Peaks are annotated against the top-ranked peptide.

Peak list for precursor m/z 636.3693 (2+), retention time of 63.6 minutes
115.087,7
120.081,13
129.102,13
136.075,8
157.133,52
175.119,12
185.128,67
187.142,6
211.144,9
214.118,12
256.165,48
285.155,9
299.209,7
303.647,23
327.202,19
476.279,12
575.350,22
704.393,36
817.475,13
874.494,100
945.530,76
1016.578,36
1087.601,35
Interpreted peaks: {"a2": 157.133, "y1": 175.119, "b2": 185.128, "AAA internal": 214.118, "b3": 256.165, "a4": 299.209, "b4": 327.202, "y4": 476.279, "y5": 575.350, "y6": 704.393, "y7": 817.475, "y8": 874.494, "y9": 945.530, "y10": 1016.578, "y11": 1087.601}
Matches:
* ALAAAGLEVTSIR (firm, 99%)
Chemical formula: C55H98N16O18
Theoretical neutral mass: 1270.7245 Da
Share of listed intensity explained: 86%
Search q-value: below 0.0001
From protein: Small ribosomal subunit protein uS11 (rpsK, P59378)
Residues: 97-109
Protein's organism: Streptococcus mutans
Observed mass: 1270.724 Da

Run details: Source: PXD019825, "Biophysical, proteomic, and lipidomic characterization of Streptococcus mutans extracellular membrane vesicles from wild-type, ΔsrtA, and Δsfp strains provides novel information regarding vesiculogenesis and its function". Material from Streptococcus mutans serotype C was analysed. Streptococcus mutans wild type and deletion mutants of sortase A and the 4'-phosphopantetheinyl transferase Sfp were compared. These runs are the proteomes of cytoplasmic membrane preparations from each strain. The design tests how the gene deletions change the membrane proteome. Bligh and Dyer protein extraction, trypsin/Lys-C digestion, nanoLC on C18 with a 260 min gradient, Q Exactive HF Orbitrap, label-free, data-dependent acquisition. Recorded for this sample: material: cytoplasmic membrane; medium: Terleckyj defined medium; genotype: sfp deletion. Protease for the digest: trypsin. Spectra were acquired on Q Exactive HF.